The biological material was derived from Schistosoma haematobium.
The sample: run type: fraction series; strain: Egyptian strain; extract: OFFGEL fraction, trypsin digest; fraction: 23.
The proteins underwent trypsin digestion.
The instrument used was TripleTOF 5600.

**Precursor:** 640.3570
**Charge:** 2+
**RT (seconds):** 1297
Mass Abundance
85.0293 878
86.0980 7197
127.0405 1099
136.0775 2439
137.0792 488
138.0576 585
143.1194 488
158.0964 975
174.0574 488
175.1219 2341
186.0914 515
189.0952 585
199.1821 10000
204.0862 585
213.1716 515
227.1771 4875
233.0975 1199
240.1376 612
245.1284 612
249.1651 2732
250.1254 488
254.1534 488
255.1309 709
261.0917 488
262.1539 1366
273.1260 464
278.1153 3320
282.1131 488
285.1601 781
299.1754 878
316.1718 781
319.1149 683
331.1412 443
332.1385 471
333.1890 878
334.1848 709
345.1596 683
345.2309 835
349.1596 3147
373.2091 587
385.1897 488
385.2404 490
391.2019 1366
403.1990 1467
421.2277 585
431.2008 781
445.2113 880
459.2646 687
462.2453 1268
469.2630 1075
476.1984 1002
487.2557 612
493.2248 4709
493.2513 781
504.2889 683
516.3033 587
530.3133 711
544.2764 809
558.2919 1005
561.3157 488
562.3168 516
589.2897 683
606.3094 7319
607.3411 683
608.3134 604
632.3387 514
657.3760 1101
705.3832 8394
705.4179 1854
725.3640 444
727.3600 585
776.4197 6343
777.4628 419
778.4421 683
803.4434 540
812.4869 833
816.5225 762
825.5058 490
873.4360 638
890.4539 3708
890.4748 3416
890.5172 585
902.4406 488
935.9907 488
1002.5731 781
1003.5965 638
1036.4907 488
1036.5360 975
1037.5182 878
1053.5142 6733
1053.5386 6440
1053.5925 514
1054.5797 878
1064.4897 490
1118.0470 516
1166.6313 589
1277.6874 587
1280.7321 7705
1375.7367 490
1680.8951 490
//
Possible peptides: {"LIYNAVLC[+57.0215]ASR": "confident, 99%"}
Theoretical neutral mass: 1278.6754 Da
Measured neutral mass: 1278.699 Da
Identified fragments:
Imm-L/I	86.0980
Imm-Y	136.0775
Imm-Y+i	137.0792
y1-NH3	158.0964
y1	175.1219
int NA	186.0914
a2	199.1821
b2	227.1771
y2-NH3	245.1284
int YN-CO	250.1254
y2	262.1539
int YN	278.1153
int NAV	285.1601
y3-NH3	316.1718
int C[+57.0215]AS	319.1149
y3	333.1890
int LC[+57.0215]A	345.1596
int YNA	349.1596
int IYN	391.2019
int IYNA	462.2453
y4-NH3	476.1984
b4-NH3	487.2557
y4	493.2248
b4	504.2889
b5-NH3	558.2919
y5-NH3	589.2897
y5	606.3094
b6-NH3	657.3760
y6	705.3832
y7	776.4197
y8-NH3	873.4360
y8	890.4539
y9-NH3	1036.4907
y9	1053.5142
y10	1166.6313